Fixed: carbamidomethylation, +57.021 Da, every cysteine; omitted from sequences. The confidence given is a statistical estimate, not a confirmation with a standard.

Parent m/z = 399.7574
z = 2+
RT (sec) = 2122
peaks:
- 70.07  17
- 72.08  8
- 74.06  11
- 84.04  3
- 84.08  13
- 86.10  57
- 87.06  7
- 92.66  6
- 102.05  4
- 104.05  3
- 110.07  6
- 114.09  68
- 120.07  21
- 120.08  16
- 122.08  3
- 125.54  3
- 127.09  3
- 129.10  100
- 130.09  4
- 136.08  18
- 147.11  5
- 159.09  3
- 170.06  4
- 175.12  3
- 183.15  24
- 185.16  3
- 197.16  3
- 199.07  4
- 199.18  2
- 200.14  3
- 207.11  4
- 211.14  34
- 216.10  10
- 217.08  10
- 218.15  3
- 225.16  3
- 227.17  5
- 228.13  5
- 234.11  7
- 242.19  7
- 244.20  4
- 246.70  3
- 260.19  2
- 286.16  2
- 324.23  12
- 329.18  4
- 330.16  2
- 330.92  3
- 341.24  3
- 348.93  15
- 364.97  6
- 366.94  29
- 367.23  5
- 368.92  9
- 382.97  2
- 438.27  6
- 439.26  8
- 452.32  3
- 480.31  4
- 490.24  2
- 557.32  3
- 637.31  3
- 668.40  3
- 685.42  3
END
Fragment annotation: imm(L/I) (86.10) | y1 (120.07) | imm(P) (70.07) | imm(K-17) (84.08) | internal PLL (324.23) | imm(T) (74.06) | y2-18 (216.10) | y2-17 (217.08) | b2 (242.19) | y2 (234.11) | imm(N) (87.06) | internal PLLN (438.27) | y1-18 (102.05) | y3-18 (329.18) | y5 (557.32) | b4-17^2 (218.15) | y6 (685.42) | b2-17 (225.16) | y6-17 (668.40) | b4 (452.32) | y3-17 (330.16)
Shortlist: {"LKPLLNT": 0.95}
Chemical formula: C37H67N9O10
Backbone bonds with an ion: 5 of 6
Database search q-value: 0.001
Residues the ladder does not order: P3-L4

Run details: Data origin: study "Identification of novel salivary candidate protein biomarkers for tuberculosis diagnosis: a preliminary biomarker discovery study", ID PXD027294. The sample was taken from Homo sapiens. Recorded for this sample: material: saliva. Proteins were proteolysed with trypsin. Instrument: Q Exactive, HCD.